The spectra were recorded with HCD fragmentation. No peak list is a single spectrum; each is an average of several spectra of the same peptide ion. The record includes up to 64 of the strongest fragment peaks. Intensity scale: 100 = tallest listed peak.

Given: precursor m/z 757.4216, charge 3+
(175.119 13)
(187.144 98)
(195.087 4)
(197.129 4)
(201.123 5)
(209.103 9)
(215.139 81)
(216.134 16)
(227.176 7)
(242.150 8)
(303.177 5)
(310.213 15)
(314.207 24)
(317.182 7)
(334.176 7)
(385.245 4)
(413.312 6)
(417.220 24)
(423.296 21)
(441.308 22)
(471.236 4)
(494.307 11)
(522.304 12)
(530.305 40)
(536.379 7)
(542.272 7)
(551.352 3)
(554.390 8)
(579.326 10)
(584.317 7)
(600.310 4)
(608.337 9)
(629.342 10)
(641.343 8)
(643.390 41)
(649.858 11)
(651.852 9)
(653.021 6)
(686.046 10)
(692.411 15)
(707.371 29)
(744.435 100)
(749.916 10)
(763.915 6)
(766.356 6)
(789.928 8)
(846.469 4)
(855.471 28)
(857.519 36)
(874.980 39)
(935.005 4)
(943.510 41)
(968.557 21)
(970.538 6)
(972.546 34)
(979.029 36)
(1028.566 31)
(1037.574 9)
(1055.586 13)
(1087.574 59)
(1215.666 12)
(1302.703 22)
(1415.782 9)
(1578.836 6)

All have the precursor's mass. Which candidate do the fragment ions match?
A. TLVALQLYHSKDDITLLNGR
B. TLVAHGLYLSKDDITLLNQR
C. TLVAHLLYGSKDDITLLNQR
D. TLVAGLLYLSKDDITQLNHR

Which one? B, TLVAHGLYLSKDDITLLNQR.

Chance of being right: 99%
Marked peaks: 175.119 = y1 +R | 303.177 = y2 +Q | 417.220 = y3 +N | 530.305 = y4 +L | 643.390 = y5 +L | 744.435 = y6 +T | 857.519 = y7 +I | 972.546 = y8 +D | 1087.574 = y9 +D | 1215.666 = y10 +K | 608.337 = y10(2+) | 1302.703 = y11 +S | 651.852 = y11(2+) | 1415.782 = y12 +L | 1578.836 = y13 +Y | 789.928 = y13(2+) | 846.469 = y14(2+) +L | 874.980 = y15(2+) +G | 943.510 = y16(2+) +H | 979.029 = y17(2+) +A | 653.021 = y17(3+) | 1028.566 = y18(2+) +V | 686.046 = y18(3+) | 215.139 = b2 +TL | 314.207 = b3 +V | 385.245 = b4 +A | 522.304 = b5 +H | 579.326 = b6 +G | 692.411 = b7 +L | 855.471 = b8 +Y | 968.557 = b9 +L | 1055.586 = b10 +S | 649.858 = b12(2+) +KD | 707.371 = b13(2+) +D | 763.915 = b14(2+) +I | 935.005 = y16-17(2+) | 197.129 = b2-18 | 1037.574 = b10-18 | 641.343 = b12-17(2+) | 187.144 = a2 | 494.307 = a5 | 195.087 = internal HG | 201.123 = internal LS | 209.103 = internal AH | 216.134 = internal SK | 227.176 = internal LL | 334.176 = internal GLY | 441.308 = internal ITLL | 471.236 = internal HGLY